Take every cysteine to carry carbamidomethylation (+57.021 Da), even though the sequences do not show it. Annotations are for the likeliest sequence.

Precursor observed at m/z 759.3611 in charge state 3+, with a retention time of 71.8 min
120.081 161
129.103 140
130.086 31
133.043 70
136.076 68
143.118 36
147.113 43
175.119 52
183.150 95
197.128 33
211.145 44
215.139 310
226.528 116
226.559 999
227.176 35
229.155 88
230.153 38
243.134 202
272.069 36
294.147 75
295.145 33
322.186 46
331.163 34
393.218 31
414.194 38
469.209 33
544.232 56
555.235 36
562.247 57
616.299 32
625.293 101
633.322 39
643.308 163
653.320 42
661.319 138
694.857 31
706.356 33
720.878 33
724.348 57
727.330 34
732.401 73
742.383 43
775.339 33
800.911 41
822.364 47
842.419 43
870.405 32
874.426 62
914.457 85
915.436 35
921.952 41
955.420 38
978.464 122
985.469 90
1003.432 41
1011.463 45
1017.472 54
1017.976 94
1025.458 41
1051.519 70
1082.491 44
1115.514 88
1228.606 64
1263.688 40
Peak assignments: 120.081 (Imm-F); 129.103 (y1-H2O+); 130.086 (y1-NH3+); 133.043 (Imm-C(cam)); 147.113 (y1+); 215.139 (a2+); 243.134 (b2+); 294.147 (y2+); 393.218 (y3+); 414.194 (b4+); 720.878 (y13++); 822.364 (y7+); 874.426 (y15++); 914.457 (y9-CH4SO+); 978.464 (y9+); 985.469 (y18-CH4SO++); 1017.472 (y18++); 1017.976 (y18++ isotope); 1051.519 (y10-CH4SO+); 1115.514 (y10+); 1228.606 (y11+)
Top hit: LEGNDFCIVLHGVGENEVM(ox)K - 99%
Modified residues: oxidation on M19; Elemental formula: C97H154N26O33S2; Calculated monoisotopic mass: 2275.0613 Da; Backbone bonds with an ion: 11 of 19; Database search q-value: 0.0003; Source protein: GGDEF domain-containing protein (Ferpe_0755, H9UBI0); Location: 81-100; Organism: Fervidobacterium pennivorans; Observed mass: 2275.061 Da; Residues whose order the peaks leave open: L1-E2, G3-N4, F6-C7, I8-V9, G12-V13, G14-E17

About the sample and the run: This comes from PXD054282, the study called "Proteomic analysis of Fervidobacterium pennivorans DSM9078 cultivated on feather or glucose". Organism of origin: Fervidobacterium pennivorans DSM 9078. The sample: strain: DSM 9078; genome: CP003260. Enzymatic digestion was performed using trypsin. Acquired on Orbitrap Exploris 480.